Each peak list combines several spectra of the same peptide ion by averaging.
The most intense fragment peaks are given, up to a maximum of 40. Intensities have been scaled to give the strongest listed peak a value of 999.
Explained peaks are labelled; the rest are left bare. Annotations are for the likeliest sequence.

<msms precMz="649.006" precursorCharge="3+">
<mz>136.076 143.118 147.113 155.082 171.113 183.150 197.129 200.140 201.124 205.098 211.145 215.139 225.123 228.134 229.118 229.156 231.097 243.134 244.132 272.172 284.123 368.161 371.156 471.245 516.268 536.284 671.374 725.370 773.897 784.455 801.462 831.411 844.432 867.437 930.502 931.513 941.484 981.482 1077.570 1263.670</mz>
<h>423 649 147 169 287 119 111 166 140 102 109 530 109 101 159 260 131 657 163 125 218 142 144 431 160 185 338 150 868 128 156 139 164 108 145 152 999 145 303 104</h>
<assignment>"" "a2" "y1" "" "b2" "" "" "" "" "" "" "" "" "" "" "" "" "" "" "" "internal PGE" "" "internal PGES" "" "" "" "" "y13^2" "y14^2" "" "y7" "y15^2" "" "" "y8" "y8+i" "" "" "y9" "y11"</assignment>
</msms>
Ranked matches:
  GLIDPGESVFEAANRELK	0.99
Monoisotopic mass: 1943.9953 Da | Bonds covered: 9 of 17 | Stretches of unproven order: G1-L2, G6-E7, S8-V9, A12-L17

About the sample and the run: The sample analysed here came from Escherichia coli. Peptides were fragmented with HCD.